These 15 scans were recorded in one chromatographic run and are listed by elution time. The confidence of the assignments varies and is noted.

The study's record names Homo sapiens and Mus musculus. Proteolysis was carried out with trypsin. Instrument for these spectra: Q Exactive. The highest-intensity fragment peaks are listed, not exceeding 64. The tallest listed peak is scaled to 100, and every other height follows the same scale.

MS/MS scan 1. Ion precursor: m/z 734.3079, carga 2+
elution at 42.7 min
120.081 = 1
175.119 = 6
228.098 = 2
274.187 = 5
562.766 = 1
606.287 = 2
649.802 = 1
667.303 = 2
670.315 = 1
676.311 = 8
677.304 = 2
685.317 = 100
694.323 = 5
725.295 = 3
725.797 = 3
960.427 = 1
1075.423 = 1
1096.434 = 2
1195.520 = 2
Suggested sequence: ASSFSC[+57.0215]GSSRS[+79.9663]VR, about even, 40%; ASSFSC[+57.0215]GSS[+79.9663]RSVR, less likely, 30%; ASSFSC[+57.0215]GS[+79.9663]SRSVR, less likely, 15%; ASSFS[+79.9663]C[+57.0215]GSSRSVR, less likely, 10%
Observed mass: 1466.601 Da
Fragment annotation (best match): 175.119 y1, 274.187 y2, 1075.423 y9, 667.303 y5-NH3, 562.766 y10-H3PO4²⁺, 606.287 y11-H3PO4²⁺, 649.802 y12-H3PO4²⁺, 228.098 b3-H2O, 1096.434 b11-H3PO4, 1195.520 b12-H3PO4, 685.317 p-H3PO4²⁺, 725.295 p-H2O²⁺, 725.797 p-NH3²⁺, 120.081 immonium F

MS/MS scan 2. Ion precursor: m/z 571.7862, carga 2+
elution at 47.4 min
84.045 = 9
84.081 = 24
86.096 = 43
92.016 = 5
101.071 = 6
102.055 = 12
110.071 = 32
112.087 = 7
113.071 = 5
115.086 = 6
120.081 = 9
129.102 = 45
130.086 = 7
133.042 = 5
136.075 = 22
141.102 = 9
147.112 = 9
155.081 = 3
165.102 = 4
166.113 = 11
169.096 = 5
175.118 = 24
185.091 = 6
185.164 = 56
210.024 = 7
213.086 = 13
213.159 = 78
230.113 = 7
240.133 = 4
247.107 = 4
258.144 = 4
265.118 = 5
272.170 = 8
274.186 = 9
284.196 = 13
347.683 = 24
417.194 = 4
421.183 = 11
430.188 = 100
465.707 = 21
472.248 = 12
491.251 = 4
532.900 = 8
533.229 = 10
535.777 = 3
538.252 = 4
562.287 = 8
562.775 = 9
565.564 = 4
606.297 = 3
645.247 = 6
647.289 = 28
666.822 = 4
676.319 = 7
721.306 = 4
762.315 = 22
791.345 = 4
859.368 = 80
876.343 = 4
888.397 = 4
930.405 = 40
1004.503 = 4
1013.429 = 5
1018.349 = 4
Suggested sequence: VLAPDSC[+57.0215]QPR, almost certain, 99%
Modifications: carbamidomethylation on C7
Calculated monoisotopic mass: 1141.5550 Da
Observed mass: 1141.558 Da
Fragment annotation: 175.118 y1, 272.170 y2, 647.289 y5, 762.315 y6, 859.368 y7, 430.188 y7²⁺, 930.405 y8, 465.707 y8²⁺, 213.159 b2, 284.196 b3, 421.183 y7-H2O²⁺, 185.164 a2, 562.775 p-H2O²⁺, 141.102 internal AP-CO, 169.096 internal AP, 185.091 internal PD-CO, 213.086 internal PD, 84.045 immonium Q-NH3, 86.096 immonium L/I, 101.071 immonium Q, 112.087 immonium R-NH3, 133.042 immonium C(cam)

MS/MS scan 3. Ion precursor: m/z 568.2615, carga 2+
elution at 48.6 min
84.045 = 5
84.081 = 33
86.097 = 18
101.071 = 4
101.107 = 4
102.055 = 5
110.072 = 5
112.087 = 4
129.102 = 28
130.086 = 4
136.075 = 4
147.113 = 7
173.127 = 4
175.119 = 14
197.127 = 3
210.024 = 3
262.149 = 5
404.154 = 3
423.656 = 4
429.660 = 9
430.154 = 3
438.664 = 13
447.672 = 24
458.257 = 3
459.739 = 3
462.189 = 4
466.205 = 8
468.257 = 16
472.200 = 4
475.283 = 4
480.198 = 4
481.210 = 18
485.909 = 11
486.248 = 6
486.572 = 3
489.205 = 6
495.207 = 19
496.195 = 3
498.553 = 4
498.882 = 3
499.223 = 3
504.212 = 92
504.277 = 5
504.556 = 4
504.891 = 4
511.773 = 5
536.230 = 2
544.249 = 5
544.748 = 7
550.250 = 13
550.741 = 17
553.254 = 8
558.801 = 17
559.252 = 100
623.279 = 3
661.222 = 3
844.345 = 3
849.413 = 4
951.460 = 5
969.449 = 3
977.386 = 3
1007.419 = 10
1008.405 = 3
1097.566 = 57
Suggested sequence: KYAMEQSIK with a calcium ion in place of two protons (+37.947 Da); the site is not settled, highly likely, 90%
Observed mass: 1134.508 Da
Fragment annotation: 147.113 y1, 475.283 y4, 844.345 y7, 1007.419 y8, 504.212 y8²⁺, 661.222 b5, 438.664 b7²⁺, 495.207 b8²⁺, 129.102 y1-H2O, 130.086 y1-NH3, 458.257 y4-NH3, 429.660 b7-H2O²⁺, 430.154 b7-NH3²⁺, 101.107 a1, 559.252 p-H2O²⁺, 84.045 immonium Q-NH3, 84.081 immonium K-NH3, 86.097 immonium L/I, 101.071 immonium Q, 136.075 immonium Y

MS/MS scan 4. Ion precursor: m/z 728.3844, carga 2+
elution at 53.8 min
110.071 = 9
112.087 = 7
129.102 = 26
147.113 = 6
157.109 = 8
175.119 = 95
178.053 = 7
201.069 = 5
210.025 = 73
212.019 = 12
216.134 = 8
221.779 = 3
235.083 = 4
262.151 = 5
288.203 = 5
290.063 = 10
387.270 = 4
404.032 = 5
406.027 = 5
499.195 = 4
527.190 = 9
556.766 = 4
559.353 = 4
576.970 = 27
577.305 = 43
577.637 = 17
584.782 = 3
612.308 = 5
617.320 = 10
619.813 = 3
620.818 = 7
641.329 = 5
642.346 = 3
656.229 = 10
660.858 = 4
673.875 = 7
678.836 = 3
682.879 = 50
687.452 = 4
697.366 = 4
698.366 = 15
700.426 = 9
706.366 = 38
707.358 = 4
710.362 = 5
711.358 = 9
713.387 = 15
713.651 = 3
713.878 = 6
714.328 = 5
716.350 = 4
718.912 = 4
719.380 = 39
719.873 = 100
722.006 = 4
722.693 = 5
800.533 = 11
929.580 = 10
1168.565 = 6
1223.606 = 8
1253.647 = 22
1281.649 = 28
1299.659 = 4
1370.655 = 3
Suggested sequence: SKC[+57.0215]EEIKATVIR plus a sodium ion in place of a proton (+21.982 Da), site not determined, highly likely, 90%
Observed mass: 1454.754 Da
Fragment annotation: 175.119 y1, 288.203 y2, 387.270 y3, 559.353 y5, 687.452 y6, 800.533 y7, 929.580 y8, 620.818 y10²⁺, 216.134 b2, 527.190 b4, 656.229 b5, 1168.565 b10, 584.782 b10²⁺, 1281.649 b11, 641.329 b11²⁺, 157.109 y1-H2O, 1223.606 y10-NH3, 612.308 y10-NH3²⁺, 499.195 a4, 1253.647 a11, 719.380 p-H2O²⁺, 719.873 p-NH3²⁺, 112.087 immonium R-NH3

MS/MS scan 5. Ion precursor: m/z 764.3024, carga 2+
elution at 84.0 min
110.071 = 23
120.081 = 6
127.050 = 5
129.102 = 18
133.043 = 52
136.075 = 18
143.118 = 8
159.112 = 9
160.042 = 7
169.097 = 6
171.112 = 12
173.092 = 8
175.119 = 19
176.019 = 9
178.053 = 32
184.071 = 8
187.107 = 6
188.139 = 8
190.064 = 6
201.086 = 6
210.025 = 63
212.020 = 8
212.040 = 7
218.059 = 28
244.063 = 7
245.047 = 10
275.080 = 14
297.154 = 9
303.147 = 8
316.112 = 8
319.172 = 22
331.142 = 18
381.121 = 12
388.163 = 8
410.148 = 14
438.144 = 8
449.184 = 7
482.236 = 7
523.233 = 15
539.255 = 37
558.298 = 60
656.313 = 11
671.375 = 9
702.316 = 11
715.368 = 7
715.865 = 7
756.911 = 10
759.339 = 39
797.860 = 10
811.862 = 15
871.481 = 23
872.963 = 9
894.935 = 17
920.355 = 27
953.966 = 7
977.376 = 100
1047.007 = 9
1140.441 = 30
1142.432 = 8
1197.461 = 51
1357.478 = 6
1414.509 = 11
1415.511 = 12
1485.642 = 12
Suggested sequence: no reliable match
Observed mass: 1526.590 Da

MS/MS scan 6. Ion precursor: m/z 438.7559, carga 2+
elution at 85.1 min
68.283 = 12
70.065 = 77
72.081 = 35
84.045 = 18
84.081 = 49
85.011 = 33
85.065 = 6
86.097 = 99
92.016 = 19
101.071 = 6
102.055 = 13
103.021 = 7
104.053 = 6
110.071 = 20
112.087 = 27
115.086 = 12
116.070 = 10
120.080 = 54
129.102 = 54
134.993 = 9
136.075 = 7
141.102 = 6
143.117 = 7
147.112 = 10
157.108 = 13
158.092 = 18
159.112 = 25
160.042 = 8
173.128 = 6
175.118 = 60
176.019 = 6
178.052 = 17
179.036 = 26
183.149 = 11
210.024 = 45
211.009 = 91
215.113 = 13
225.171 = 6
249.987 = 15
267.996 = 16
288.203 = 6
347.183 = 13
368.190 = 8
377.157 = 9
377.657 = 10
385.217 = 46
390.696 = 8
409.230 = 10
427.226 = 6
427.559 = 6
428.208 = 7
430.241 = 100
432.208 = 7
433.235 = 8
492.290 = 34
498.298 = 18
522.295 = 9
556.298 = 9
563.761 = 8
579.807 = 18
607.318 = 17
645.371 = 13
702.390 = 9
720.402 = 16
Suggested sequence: RIDIFGR, almost certain, 99%
Modifications: none
Calculated monoisotopic mass: 875.4977 Da
Observed mass: 875.497 Da
Fragment annotation: 175.118 y1, 492.290 y4, 607.318 y5, 720.402 y6, 385.217 b3, 498.298 b4, 645.371 b5, 702.390 b6, 157.108 y1-H2O, 158.092 y1-NH3, 215.113 y2-NH3, 368.190 b3-NH3, 430.241 p-NH3²⁺, 86.097 immonium L/I, 112.087 immonium R-NH3, 120.080 immonium F

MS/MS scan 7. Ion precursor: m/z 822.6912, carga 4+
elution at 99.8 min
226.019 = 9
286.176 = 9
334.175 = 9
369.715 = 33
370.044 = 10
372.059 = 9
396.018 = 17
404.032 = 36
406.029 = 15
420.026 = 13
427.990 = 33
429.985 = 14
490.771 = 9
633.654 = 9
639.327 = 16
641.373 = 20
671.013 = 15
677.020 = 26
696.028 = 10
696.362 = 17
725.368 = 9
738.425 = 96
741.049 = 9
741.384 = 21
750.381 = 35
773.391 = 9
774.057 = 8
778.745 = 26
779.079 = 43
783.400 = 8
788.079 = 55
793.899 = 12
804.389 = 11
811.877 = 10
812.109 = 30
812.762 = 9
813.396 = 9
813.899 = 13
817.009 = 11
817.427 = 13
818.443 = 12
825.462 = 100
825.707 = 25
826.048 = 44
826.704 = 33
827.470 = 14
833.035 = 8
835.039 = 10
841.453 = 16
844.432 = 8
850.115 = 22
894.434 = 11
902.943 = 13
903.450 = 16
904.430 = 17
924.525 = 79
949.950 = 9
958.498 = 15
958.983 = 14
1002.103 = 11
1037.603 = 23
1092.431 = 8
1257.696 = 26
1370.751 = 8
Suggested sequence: INTARPGGGRPGWEHSNKLGYLVSPPQQIR with an M+2 precursor, highly likely, 90%
Modifications: none
Calculated monoisotopic mass: 3284.7279 Da
Protein: E3 ubiquitin-protein ligase RBBP6 (RBBP6, Q7Z6E9)
Observed mass: 3286.736 Da (M+2 peak)
Fragment annotation: 641.373 y5, 738.425 y6, 369.715 y6²⁺, 825.462 y7, 924.525 y8, 1037.603 y9, 1257.696 y11, 490.771 b10²⁺, 725.368 b14²⁺, 793.899 b15²⁺, 894.434 b17²⁺, 958.498 b18²⁺, 639.327 b18³⁺, 677.020 b19³⁺, 696.028 b20³⁺, 750.381 b21³⁺, 788.079 b22³⁺, 850.115 b24³⁺, 334.175 internal LGY, 696.362 b20³⁺ iso1

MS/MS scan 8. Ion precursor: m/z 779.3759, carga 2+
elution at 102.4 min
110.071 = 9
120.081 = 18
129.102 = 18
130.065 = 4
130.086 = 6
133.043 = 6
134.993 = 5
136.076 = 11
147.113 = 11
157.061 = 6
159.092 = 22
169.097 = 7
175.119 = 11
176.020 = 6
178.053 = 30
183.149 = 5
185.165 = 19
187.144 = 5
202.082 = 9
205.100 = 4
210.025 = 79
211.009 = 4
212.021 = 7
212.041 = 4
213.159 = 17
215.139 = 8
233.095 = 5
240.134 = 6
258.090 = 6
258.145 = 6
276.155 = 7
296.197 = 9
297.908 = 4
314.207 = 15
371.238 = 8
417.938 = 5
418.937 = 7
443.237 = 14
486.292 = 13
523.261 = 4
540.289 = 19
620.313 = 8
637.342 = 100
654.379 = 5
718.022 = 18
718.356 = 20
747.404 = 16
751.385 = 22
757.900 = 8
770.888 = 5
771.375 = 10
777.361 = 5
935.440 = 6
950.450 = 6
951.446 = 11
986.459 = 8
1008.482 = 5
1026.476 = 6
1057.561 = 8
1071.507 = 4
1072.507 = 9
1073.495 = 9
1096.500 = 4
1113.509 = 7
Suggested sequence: VLTMSGW[+31.9898]NPPPGNR, highly likely, 90%
Modifications: dioxidation on W7
Calculated monoisotopic mass: 1556.7406 Da
Observed mass: 1556.737 Da
Fragment annotation: 175.119 y1, 443.237 y4, 540.289 y5, 637.342 y6, 751.385 y7, 1026.476 y9, 1113.509 y10, 213.159 b2, 314.207 b3, 523.261 y5-NH3, 620.313 y6-NH3, 296.197 b3-H2O, 185.165 a2, 159.092 immonium W

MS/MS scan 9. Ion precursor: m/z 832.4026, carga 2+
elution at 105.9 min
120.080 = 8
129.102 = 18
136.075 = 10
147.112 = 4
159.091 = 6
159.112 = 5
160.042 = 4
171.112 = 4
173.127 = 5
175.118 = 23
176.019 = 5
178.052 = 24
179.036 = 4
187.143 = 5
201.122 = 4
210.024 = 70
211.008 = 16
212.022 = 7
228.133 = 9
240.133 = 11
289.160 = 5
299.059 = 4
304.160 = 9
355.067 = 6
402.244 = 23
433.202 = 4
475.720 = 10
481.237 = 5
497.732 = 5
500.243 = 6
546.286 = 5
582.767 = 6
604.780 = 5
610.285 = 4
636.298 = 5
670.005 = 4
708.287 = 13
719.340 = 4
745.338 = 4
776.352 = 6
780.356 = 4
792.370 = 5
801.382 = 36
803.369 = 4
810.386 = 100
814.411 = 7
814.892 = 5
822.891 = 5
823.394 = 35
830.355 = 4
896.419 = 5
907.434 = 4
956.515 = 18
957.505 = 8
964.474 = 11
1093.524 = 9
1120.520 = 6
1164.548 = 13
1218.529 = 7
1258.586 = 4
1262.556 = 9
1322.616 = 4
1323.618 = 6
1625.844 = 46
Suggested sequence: LNVEVDAAPTVDLNR with a calcium ion in place of two protons (+37.947 Da) (unlocalised), about even, 40%
Observed mass: 1662.791 Da
Fragment annotation: 175.118 y1, 289.160 y2, 402.244 y3, 956.515 y9, 604.780 y11²⁺, 228.133 b2, 708.287 b6, 1262.556 b12, 500.243 y4-NH3, 823.394 p-H2O²⁺, 240.133 internal AAP

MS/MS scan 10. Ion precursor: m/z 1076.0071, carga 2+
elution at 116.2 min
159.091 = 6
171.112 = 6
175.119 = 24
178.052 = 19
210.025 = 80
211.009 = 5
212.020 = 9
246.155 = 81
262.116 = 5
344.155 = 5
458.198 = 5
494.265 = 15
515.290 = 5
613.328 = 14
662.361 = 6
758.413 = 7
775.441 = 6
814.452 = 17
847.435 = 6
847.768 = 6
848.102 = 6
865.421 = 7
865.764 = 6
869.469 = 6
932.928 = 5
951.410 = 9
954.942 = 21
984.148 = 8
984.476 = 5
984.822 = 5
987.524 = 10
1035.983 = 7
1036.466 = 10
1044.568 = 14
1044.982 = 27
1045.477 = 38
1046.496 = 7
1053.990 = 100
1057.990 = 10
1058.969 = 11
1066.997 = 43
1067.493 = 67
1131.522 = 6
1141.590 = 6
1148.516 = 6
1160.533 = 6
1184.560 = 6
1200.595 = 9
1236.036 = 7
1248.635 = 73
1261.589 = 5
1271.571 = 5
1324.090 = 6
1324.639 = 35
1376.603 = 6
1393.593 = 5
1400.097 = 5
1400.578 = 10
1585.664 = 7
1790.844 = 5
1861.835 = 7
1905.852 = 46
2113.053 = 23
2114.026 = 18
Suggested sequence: unidentified
Observed mass: 2150.000 Da

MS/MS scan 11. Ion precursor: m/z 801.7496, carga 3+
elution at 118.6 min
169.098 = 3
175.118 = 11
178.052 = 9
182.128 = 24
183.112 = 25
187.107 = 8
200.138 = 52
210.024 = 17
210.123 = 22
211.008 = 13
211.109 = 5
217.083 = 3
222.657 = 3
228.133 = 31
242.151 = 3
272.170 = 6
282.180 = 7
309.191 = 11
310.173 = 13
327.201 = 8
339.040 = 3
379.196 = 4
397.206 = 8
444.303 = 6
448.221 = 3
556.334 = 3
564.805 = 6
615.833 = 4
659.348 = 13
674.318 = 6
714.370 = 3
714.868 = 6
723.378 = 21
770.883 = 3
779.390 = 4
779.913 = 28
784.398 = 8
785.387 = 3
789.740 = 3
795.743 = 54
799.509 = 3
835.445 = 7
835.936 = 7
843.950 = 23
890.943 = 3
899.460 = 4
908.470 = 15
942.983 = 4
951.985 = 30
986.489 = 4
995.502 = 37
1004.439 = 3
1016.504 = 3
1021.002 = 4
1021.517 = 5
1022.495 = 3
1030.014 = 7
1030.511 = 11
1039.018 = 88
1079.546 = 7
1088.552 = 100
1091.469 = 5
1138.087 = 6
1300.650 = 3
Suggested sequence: QVVSSSEQLQSCQAEIIELRR, almost certain, 99%
Modifications: none
Calculated monoisotopic mass: 2402.2224 Da
Observed mass: 2402.227 Da
Fragment annotation: 175.118 y1, 444.303 y3, 222.657 y3²⁺, 799.509 y6, 615.833 y10²⁺, 659.348 y11²⁺, 723.378 y12²⁺, 779.913 y13²⁺, 843.950 y14²⁺, 908.470 y15²⁺, 951.985 y16²⁺, 995.502 y17²⁺, 1039.018 y18²⁺, 1088.552 y19²⁺, 1138.087 y20²⁺, 228.133 b2, 327.201 b3, 714.370 y12-H2O²⁺, 714.868 y12-NH3²⁺, 899.460 y15-H2O²⁺, 942.983 y16-H2O²⁺, 986.489 y17-H2O²⁺, 1030.014 y18-H2O²⁺, 1030.511 y18-NH3²⁺, 1079.546 y19-H2O²⁺, 210.123 b2-H2O, 211.109 b2-NH3, 309.191 b3-H2O, 310.173 b3-NH3, 397.206 b4-NH3, 200.138 a2, 795.743 p-H2O³⁺, 169.098 internal VS-H2O, 187.107 internal VS, 217.083 internal SE, 242.151 internal QL

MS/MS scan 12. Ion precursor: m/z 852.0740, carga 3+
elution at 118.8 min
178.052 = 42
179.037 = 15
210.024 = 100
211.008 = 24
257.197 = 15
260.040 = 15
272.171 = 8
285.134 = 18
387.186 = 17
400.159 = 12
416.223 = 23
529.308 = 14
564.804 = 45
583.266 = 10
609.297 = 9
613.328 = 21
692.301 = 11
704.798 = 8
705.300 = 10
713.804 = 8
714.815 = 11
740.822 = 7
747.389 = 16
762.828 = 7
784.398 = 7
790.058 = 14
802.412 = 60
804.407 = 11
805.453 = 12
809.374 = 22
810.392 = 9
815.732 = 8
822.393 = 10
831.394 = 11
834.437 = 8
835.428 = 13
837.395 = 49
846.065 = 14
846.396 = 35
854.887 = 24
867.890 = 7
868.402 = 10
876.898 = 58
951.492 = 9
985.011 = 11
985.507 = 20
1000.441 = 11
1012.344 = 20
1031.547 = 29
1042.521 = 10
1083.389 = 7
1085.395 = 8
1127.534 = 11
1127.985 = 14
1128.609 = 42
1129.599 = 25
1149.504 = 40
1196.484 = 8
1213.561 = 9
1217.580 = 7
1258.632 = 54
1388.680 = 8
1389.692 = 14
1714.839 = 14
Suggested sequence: KKGLEMDPIDC[+57.0215]TPPEYILPGSR with a potassium ion in place of a proton (+37.956 Da) (unlocalised), about even, 40%
Observed mass: 2553.200 Da
Fragment annotation: 416.223 y4, 529.308 y5, 805.453 y7, 1031.547 y9, 1128.609 y10, 564.804 y10²⁺, 1389.692 y12, 1714.839 y15, 1149.504 y20²⁺, 1213.561 y21²⁺, 809.374 y21³⁺, 257.197 b2, 583.266 b10²⁺, 713.804 b12²⁺, 704.798 b12-H2O²⁺, 705.300 b12-NH3²⁺, 846.065 p-H2O³⁺, 846.396 p-NH3³⁺

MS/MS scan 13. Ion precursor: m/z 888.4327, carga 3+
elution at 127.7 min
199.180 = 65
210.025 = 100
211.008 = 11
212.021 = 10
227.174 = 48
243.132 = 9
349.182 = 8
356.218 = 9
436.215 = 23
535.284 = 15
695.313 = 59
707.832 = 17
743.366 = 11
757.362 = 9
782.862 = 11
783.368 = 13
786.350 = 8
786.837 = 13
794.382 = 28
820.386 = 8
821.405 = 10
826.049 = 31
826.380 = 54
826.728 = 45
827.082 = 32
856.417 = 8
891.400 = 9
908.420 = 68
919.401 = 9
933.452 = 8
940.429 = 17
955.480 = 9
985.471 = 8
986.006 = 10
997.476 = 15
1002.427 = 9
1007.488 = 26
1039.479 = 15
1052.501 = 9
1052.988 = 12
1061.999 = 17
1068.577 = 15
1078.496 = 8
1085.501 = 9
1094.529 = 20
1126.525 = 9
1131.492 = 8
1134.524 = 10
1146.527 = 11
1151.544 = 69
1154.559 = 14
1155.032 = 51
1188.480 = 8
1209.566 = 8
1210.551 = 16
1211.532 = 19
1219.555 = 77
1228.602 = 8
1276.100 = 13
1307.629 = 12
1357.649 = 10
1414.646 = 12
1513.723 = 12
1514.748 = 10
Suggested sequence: LLEGEEQRLC[+57.0215]EGIGAVNVC[+57.0215]VSSSR with an M+1 precursor, more likely than not, 75%
Observed mass: 2662.276 Da (M+1 peak)
Fragment annotation: 349.182 y3, 436.215 y4, 535.284 y5, 695.313 y6, 794.382 y7, 908.420 y8, 1007.488 y9, 227.174 b2, 356.218 b3, 955.480 b8, 1068.577 b9, 1228.602 b10, 1357.649 b11, 1414.646 b12, 707.832 b12²⁺, 891.400 y8-NH3, 1052.501 y19-NH3²⁺, 1209.566 y22-H2O²⁺, 199.180 a2

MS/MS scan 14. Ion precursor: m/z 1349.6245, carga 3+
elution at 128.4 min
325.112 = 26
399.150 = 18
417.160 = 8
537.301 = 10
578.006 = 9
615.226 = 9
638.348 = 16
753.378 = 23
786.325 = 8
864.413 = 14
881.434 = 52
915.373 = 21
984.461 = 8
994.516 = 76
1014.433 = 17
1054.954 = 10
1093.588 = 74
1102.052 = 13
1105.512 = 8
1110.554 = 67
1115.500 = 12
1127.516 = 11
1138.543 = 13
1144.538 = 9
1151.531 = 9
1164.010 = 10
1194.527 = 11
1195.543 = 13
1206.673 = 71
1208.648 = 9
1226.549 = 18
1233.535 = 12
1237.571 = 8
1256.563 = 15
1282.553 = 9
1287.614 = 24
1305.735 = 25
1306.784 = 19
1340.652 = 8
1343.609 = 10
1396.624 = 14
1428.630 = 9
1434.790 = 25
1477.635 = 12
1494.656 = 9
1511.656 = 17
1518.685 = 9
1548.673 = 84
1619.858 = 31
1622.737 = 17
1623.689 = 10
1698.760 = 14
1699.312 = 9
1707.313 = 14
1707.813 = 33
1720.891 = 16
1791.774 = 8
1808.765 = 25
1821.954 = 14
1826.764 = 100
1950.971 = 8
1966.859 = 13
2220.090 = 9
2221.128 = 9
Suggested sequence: EEGTSEPPRENGLDEGEPGDETTGQEVIVIQDTGFSVK with an M+1 precursor, almost certain, 99%
Modifications: none
Calculated monoisotopic mass: 4044.8560 Da
Protein: Clustered mitochondria protein homolog (Cluh, Q5SW19)
Observed mass: 4045.852 Da (M+1 peak)
Fragment annotation: 537.301 y5, 638.348 y6, 753.378 y7, 881.434 y8, 994.516 y9, 1093.588 y10, 1206.673 y11, 1305.735 y12, 1434.790 y13, 1619.858 y15, 1720.891 y16, 1821.954 y17, 2220.090 y21, 1110.554 y21²⁺, 1707.313 y32²⁺, 417.160 b4, 1396.624 b13, 1511.656 b14, 1826.764 b17, 864.413 y8-NH3, 399.150 b4-H2O, 615.226 b6-H2O, 1808.765 b17-H2O, 1343.609 p-NH3³⁺, 1707.813 y32²⁺ iso1

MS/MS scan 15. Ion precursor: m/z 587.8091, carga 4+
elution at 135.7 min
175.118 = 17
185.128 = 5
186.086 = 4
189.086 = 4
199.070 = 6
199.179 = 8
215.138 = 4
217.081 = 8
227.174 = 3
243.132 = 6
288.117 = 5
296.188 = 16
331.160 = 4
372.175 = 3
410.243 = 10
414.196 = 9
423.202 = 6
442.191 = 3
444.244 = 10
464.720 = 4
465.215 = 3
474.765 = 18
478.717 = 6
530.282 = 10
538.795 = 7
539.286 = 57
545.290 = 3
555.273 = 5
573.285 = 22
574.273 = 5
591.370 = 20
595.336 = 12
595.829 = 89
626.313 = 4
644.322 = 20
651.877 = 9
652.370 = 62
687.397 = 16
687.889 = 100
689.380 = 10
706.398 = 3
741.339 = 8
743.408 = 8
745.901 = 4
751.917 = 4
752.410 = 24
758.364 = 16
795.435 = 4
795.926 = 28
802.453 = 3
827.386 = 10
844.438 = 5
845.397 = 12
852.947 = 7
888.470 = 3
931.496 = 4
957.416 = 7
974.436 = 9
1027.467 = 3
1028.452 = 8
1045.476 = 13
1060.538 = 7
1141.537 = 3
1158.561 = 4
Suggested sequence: KSDLEANSEALIQ[+0.9840]EIDFLRR, almost certain, 99%
Modifications: deamidation on Q13
Calculated monoisotopic mass: 2347.2020 Da
Observed mass: 2347.207 Da
Fragment annotation: 175.118 y1, 591.370 y4, 296.188 y4²⁺, 706.398 y5, 410.243 y6²⁺, 474.765 y7²⁺, 539.286 y8²⁺, 595.829 y9²⁺, 652.370 y10²⁺, 687.889 y11²⁺, 752.410 y12²⁺, 795.926 y13²⁺, 852.947 y14²⁺, 888.470 y15²⁺, 331.160 b3, 444.244 b4, 573.285 b5, 644.322 b6, 758.364 b7, 845.397 b8, 423.202 b8²⁺, 974.436 b9, 1045.476 b10, 1158.561 b11, 802.453 y6-NH3, 931.496 y7-NH3, 1060.538 y8-NH3, 530.282 y8-H2O²⁺, 743.408 y12-H2O²⁺, 844.438 y14-NH3²⁺, 555.273 b5-H2O, 626.313 b6-H2O, 741.339 b7-NH3, 827.386 b8-H2O, 414.196 b8-H2O²⁺, 957.416 b9-NH3, 478.717 b9-H2O²⁺, 1027.467 b10-H2O, 1028.452 b10-NH3, 1141.537 b11-NH3, 545.290 a5, 185.128 internal AL, 186.086 internal AN, 189.086 internal SE-CO, 199.070 internal SE-H2O, 199.179 internal LI-CO, 215.138 internal LE-CO, 217.081 internal SE, 227.174 internal LI, 243.132 internal LE, 288.117 internal SEA, 372.175 internal IQ[+0.9840]E